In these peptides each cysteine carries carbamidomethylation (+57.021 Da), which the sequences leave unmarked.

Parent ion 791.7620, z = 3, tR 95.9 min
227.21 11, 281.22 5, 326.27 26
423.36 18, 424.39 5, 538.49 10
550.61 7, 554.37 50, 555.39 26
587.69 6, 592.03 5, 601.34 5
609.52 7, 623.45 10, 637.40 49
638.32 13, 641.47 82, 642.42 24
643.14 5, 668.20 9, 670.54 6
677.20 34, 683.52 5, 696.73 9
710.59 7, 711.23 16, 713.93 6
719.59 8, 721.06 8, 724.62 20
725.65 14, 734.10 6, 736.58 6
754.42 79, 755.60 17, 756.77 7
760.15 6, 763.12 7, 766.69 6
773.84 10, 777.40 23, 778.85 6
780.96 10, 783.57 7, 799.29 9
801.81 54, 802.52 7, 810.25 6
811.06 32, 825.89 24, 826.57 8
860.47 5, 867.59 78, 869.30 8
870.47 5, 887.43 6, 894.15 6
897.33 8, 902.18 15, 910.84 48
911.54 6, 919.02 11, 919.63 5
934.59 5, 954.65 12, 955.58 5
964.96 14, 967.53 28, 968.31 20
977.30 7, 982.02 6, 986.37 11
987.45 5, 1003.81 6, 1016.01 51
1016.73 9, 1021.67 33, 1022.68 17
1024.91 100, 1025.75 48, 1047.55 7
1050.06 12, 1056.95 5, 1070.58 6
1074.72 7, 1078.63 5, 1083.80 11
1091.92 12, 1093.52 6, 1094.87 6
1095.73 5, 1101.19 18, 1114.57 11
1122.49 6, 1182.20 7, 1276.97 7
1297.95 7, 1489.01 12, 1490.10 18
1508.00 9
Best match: LLVPDVSPLSPTAESLLSMFEK 99%
Modifications: none; Chemical formula: C108H177N23O34S; Intensity explained: 55%; Protein's organism: Trypanosoma brucei; Neutral mass: 2372.264 Da; Order taken from the database: P4-D5, P11-A13, M19-E21
Marked peaks: 1024.91 (y19++), 641.47 (y5), 754.42 (y6), 867.59 (y7), 801.81 (b16-H2O++), 554.37 (y4), 637.40 (b6), 910.84 (b18++), 677.20 (y12++), 1021.67 (b10), 326.27 (b3), 825.89 (y15++), 642.42 (y5 isotope), 777.40 (y14++), 724.62 (b7), 423.36 (y3 or b4), 755.60 (y6 isotope), 1022.68 (b10 isotope), 638.32 (b6 isotope), 954.65 (y8), 227.21 (b2), 1083.80 (y9), 1114.57 (b21++), 623.45 (y5-H2O), 538.49 (b5), 869.30 (y16++), 710.59 (b14++), 955.58 (y8 isotope), 934.59 (b9)

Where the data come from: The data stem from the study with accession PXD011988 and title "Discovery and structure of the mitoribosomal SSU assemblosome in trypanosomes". Sample from Trypanosoma brucei brucei TREU927. Conditions of this sample: strain: TREU927; material: affinity-purified mitoribosomal small subunit assembly intermediate. Cleaved with trypsin. MS instrument: LTQ Orbitrap Elite. The fragment scans are low resolution (about ±0.5 m/z).